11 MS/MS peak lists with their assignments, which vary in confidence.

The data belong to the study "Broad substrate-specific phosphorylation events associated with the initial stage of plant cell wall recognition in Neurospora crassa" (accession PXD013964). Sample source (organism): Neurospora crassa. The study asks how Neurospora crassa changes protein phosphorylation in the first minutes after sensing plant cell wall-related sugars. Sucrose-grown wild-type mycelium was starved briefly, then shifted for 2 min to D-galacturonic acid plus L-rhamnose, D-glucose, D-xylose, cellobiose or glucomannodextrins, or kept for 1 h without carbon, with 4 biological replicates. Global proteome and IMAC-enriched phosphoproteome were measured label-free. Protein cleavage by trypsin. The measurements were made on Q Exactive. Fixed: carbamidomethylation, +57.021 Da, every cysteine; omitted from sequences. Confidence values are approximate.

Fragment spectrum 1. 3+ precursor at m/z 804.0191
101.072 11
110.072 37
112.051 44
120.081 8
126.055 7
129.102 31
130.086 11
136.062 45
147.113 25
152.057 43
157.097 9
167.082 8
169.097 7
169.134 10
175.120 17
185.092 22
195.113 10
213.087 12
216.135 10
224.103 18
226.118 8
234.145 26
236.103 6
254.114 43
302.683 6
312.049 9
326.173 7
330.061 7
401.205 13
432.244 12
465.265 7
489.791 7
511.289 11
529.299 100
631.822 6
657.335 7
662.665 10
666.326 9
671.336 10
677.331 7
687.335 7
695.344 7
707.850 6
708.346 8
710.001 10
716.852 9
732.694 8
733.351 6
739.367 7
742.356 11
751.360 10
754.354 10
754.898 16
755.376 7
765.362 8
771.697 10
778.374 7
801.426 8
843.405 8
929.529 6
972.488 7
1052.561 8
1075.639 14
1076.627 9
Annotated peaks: 147.113 is y1; 234.145 is y2; 432.244 is y4; 529.299 is y5; 185.092 is b2; 129.102 is y1-H2O; 130.086 is y1-NH3; 216.135 is y2-H2O; 511.289 is y5-H2O; 167.082 is b2-H2O; 254.114 is b3-H3PO4; 157.097 is a2; 110.072 is immonium H
Proposed sequence: SPS[+79.9663]PVRSPVSSSGGHNTS[+79.9663]PPTSK
Confidence: 0.20
Other contenders: SPS[+79.9663]PVRS[+79.9663]PVSSSGGHNTSPPTSK [0.15]; SPS[+79.9663]PVRSPVS[+79.9663]SSGGHNTSPPTSK [0.05]; SPS[+79.9663]PVRSPVSS[+79.9663]SGGHNTSPPTSK [0.05]
Neutral mass: 2409.035 Da

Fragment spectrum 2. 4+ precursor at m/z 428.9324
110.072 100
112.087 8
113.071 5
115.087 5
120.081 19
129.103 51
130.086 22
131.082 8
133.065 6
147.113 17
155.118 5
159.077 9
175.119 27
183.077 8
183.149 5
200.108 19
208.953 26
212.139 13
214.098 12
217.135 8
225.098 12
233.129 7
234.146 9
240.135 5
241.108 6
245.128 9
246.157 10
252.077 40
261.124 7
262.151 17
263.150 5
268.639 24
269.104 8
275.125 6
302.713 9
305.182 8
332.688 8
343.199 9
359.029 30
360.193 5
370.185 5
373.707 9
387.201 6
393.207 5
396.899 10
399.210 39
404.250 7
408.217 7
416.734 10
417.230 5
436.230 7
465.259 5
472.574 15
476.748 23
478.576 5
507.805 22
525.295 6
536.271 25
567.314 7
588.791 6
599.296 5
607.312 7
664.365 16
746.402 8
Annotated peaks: 175.119 is y1; 262.151 is y2; 399.210 is y3; 200.108 is y3^2+; 536.271 is y4; 268.639 is y4^2+; 746.402 is y6; 373.707 is y6^2+; 159.077 is b2; 245.128 is y2-NH3; 408.217 is y7-H3PO4^2+; 476.748 is y8-H3PO4^2+; 588.791 is y10-H3PO4^2+; 131.082 is a2; 110.072 is immonium H; 112.087 is immonium R-NH3
Proposed sequence: TGS[+79.9663]LSHHS[+79.9663]PLHHSR
Confidence: 0.75
Other contenders: TGSLS[+79.9663]HHS[+79.9663]PLHHSR [0.15]; T[+79.9663]GSLSHHS[+79.9663]PLHHSR [0.05]
Neutral mass: 1711.700 Da

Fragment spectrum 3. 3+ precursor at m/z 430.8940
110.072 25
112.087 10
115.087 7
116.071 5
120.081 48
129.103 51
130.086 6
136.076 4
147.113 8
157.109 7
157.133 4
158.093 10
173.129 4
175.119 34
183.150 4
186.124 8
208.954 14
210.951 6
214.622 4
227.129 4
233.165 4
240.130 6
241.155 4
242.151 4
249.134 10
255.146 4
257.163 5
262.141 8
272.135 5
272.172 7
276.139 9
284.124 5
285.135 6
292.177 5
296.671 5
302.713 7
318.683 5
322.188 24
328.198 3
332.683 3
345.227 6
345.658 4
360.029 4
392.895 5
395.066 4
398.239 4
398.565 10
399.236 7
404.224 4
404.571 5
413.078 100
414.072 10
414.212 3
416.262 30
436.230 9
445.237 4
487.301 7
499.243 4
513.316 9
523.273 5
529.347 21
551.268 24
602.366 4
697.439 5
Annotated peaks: 175.119 is y1; 345.227 is y3; 416.262 is y4; 529.347 is y5; 157.109 is y1-H2O; 158.093 is y1-NH3; 328.198 is y3-NH3; 399.236 is y4-NH3; 414.212 is b4-H3PO4; 551.268 is b5-H3PO4; 276.139 is b5-H3PO4^2+; 332.683 is b6-H3PO4^2+; 398.239 is precursor-H3PO4^3+; 242.151 is int(LAG); 110.072 is immonium H; 112.087 is immonium R-NH3
Proposed sequence: TSRS[+79.9663]HLLAGLR
Confidence: 0.55
Other contenders: T[+79.9663]SRSHLLAGLR [0.25]; TS[+79.9663]RSHLLAGLR [0.15]
Neutral mass: 1289.660 Da

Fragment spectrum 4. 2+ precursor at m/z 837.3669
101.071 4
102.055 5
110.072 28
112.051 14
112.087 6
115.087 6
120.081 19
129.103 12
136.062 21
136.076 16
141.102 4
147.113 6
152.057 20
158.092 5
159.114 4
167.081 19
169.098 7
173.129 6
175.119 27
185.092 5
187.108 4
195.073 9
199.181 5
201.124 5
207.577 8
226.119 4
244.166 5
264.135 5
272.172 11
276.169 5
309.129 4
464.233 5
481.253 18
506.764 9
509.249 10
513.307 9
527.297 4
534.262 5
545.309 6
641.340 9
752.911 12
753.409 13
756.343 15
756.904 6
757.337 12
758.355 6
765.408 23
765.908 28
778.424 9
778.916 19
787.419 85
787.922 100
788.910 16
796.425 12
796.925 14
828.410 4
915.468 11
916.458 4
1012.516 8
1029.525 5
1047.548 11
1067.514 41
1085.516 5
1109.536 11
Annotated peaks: 175.119 is y1; 915.468 is y8; 1012.516 is y9; 506.764 is y9^2+; 158.092 is y1-NH3; 758.355 is b7-H3PO4; 101.071 is immonium Q; 112.087 is immonium R-NH3; 120.081 is immonium F; 136.076 is immonium Y
Proposed sequence: FSYPS[+79.9663]PPTTQQQGR
Confidence: 0.65
Other contenders: FS[+79.9663]YPSPPTTQQQGR [0.15]; FSY[+79.9663]PSPPTTQQQGR [0.05]
Neutral mass: 1672.719 Da

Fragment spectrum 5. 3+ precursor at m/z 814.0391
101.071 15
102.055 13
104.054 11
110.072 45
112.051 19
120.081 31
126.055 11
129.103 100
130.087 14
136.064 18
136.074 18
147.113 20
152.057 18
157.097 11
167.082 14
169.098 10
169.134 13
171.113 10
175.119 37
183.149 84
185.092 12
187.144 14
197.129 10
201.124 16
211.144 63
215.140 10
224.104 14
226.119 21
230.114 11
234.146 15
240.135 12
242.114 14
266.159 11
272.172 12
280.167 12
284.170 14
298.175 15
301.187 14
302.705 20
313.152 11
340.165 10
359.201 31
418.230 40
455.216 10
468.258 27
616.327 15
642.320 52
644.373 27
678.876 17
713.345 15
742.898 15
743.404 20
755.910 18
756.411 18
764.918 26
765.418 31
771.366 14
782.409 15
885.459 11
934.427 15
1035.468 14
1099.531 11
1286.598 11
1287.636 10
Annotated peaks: 175.119 is y1; 272.172 is y2; 359.201 is y3; 642.320 is y6; 771.366 is y7; 934.427 is y8; 1035.468 is y9; 313.152 is y6-NH3^2+; 101.071 is immonium Q; 102.055 is immonium E; 136.074 is immonium Y
Proposed sequence: KSSIVS[+79.9663]ITTVT[+79.9663]QTYEPADSPR
Confidence: 0.20
Other contenders: KSSIVS[+79.9663]ITT[+79.9663]VTQTYEPADSPR [0.10]; KSSIVSIT[+79.9663]TVT[+79.9663]QTYEPADSPR [0.10]; KSS[+79.9663]IVSITTVT[+79.9663]QTYEPADSPR [0.05]
Neutral mass: 2439.095 Da

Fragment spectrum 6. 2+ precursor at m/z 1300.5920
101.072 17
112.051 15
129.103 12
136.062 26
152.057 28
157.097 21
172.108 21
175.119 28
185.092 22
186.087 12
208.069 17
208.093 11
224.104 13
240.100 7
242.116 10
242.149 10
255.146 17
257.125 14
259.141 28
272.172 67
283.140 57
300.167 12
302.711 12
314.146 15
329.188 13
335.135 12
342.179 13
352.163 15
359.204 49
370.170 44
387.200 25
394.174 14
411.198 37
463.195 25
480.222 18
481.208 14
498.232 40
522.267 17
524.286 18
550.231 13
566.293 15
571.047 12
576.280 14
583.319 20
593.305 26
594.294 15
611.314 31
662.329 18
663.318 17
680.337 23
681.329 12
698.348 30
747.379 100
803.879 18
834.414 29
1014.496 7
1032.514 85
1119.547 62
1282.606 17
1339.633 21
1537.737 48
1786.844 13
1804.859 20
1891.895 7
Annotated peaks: 175.119 is y1; 272.172 is y2; 359.204 is y3; 522.267 is y4; 747.379 is y6; 834.414 is y7; 1032.514 is y9; 1119.547 is y10; 1282.606 is y11; 1339.633 is y12; 1537.737 is y14; 185.092 is b2; 242.116 is b3; 370.170 is b4; 498.232 is b5; 611.314 is b6; 698.348 is b7; 255.146 is y2-NH3; 342.179 is y3-NH3; 1014.496 is y9-H2O; 803.879 is y15-H3PO4^2+; 1804.859 is y17-H3PO4; 1891.895 is y18-H3PO4; 224.104 is b3-H2O; 352.163 is b4-H2O; 480.222 is b5-H2O; 481.208 is b5-NH3; 593.305 is b6-H2O; 594.294 is b6-NH3; 680.337 is b7-H2O; 157.097 is a2; 583.319 is a6; 186.087 is int(GQ); 242.149 is int(QL); 257.125 is int(QQ); 283.140 is int(PGQ); 314.146 is int(GQQ); 411.198 is int(PGQQ); 524.286 is int(PGQQL); 101.072 is immonium Q
Proposed sequence: SPGQQLSPTS[+79.9663]PTGYSPTSPQYSPR
Confidence: 0.95
Other contenders: none close
Bonds covered: 17 of 23 | Neutral mass: 2599.169 Da

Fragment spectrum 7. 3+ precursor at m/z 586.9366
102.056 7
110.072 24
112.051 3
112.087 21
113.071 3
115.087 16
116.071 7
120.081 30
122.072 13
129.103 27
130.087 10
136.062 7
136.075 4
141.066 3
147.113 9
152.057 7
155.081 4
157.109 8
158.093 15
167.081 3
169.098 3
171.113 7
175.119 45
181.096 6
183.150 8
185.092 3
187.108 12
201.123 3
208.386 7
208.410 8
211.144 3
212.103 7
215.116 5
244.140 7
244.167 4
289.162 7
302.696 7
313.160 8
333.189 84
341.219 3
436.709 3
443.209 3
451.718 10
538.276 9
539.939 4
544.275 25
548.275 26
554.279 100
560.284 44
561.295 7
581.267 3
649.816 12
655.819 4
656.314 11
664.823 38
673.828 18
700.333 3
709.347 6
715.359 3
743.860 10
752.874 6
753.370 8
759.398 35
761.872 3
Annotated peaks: 175.119 is y1; 333.189 is y3; 561.295 is y5; 759.398 is y7; 244.140 is b2; 157.109 is y1-H2O; 158.093 is y1-NH3; 215.116 is y2-NH3; 544.275 is y5-NH3; 709.347 is y13-H3PO4^2+; 313.160 is b3-H3PO4; 451.718 is b8-H3PO4^2+; 664.823 is b12-H3PO4^2+; 743.860 is b14-H3PO4^2+; 554.279 is precursor-H3PO4^3+; 581.267 is precursor-NH3^3+; 169.098 is int(SV-H2O); 187.108 is int(SV); 112.087 is immonium R-NH3
Proposed sequence: RSS[+79.9663]SCSVRPTLDTGR
Confidence: 0.50
Other contenders: RSSS[+79.9663]CSVRPTLDTGR [0.25]; RSSSCS[+79.9663]VRPTLDTGR [0.25]
Neutral mass: 1757.788 Da

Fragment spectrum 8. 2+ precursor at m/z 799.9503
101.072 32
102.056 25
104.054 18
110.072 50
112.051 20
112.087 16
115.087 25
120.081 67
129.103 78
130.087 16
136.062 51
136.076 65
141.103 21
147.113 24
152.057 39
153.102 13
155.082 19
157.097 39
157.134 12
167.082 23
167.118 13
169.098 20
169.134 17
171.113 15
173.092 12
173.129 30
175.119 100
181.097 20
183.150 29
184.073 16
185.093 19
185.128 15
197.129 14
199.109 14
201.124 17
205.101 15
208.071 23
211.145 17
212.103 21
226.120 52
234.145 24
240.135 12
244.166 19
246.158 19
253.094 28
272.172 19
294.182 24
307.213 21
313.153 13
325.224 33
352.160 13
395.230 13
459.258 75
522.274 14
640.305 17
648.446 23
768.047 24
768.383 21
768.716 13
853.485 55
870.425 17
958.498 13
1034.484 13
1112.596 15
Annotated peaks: 147.113 is y1; 234.145 is y2; 459.258 is y4; 853.485 is y8; 129.103 is y1-H2O; 130.087 is y1-NH3; 325.224 is b3-H3PO4; 648.446 is b6-H3PO4; 101.072 is immonium Q
Proposed sequence: KIT[+79.9663]PILPPSIPQSK
Confidence: 0.90
Other contenders: none close
Bonds covered: 4 of 13 | Neutral mass: 1597.886 Da

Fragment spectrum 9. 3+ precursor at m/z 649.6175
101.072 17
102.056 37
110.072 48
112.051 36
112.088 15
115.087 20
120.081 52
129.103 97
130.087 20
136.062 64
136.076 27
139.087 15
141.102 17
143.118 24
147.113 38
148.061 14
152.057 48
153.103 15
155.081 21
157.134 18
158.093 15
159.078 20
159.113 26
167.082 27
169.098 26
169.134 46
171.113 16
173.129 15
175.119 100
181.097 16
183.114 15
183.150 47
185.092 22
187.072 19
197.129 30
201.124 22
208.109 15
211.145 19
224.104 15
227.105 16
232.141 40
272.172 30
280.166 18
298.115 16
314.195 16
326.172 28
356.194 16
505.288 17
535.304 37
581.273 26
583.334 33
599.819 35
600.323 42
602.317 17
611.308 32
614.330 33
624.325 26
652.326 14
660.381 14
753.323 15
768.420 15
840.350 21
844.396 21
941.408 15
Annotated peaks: 175.119 is y1; 581.273 is y5; 753.323 is y7; 840.350 is y8; 941.408 is y9; 201.124 is b2; 158.093 is y1-NH3; 183.114 is b2-H2O; 611.308 is b6-H2O; 173.129 is a2; 112.088 is immonium R-NH3
Proposed sequence: ISVDDVPS[+79.9663]LTSGDSSMTR
Confidence: 0.65
Other contenders: IS[+79.9663]VDDVPSLTSGDSSMTR [0.15]; ISVDDVPSLT[+79.9663]SGDSSMTR [0.05]
Neutral mass: 1945.831 Da

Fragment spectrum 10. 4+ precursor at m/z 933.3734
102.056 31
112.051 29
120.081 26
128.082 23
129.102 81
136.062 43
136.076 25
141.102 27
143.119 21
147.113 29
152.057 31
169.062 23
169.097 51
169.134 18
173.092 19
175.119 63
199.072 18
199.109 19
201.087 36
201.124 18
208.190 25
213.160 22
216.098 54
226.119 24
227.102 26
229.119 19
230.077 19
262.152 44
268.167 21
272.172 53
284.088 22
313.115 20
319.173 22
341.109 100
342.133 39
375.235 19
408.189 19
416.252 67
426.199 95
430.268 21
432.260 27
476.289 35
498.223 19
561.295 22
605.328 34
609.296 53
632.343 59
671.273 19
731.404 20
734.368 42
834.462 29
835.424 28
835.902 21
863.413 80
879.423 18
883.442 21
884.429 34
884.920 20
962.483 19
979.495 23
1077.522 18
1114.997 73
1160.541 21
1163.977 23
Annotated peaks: 175.119 is y1; 262.152 is y2; 375.235 is y3; 476.289 is y4; 605.328 is y5; 734.368 is y6; 863.413 is y7; 962.483 is y8; 1077.522 is y9; 201.087 is b2; 1160.541 is y10-H2O; 671.273 is b8-H3PO4; 102.056 is a1; 173.092 is a2; 342.133 is int(PED)
Proposed sequence: EAAEGSGS[+79.9663]PEDVDNDNENENNGDITDVEEETLSR
Confidence: 0.50
Other contenders: EAAEGSGSPEDVDNDNENENNGDIT[+79.9663]DVEEETLSR [0.20]; EAAEGS[+79.9663]GSPEDVDNDNENENNGDITDVEEETLSR [0.15]
Neutral mass: 3729.464 Da

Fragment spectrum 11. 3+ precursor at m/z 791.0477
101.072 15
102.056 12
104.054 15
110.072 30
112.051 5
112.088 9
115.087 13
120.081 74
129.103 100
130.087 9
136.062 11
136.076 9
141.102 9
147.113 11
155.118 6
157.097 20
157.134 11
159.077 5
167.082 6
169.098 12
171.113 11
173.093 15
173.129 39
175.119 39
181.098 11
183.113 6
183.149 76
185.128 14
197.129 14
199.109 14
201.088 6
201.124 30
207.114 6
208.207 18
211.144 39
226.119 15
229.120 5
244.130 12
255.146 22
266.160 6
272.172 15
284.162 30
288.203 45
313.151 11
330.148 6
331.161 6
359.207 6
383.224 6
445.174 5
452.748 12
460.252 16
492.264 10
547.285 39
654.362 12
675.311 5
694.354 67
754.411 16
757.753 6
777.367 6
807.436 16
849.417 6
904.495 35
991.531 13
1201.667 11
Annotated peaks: 147.113 is y1; 492.264 is y4; 904.495 is y8; 452.748 is y8^2+; 991.531 is y9; 1201.667 is y11; 201.124 is b2; 129.103 is y1-H2O; 130.087 is y1-NH3; 266.160 is y2-H2O; 183.113 is b2-H2O; 284.162 is b3-H3PO4; 383.224 is b4-H3PO4; 173.129 is a2; 226.119 is int(VGS-H2O); 244.130 is int(VGS); 101.072 is immonium Q; 102.056 is immonium E; 110.072 is immonium H
Proposed sequence: SLT[+79.9663]VGSQEGSGSPISADILAHHK
Confidence: 0.35
Other contenders: SLTVGSQEGSGS[+79.9663]PISADILAHHK [0.25]; S[+79.9663]LTVGSQEGSGSPISADILAHHK [0.15]; SLTVGS[+79.9663]QEGSGSPISADILAHHK [0.10]
Neutral mass: 2370.121 Da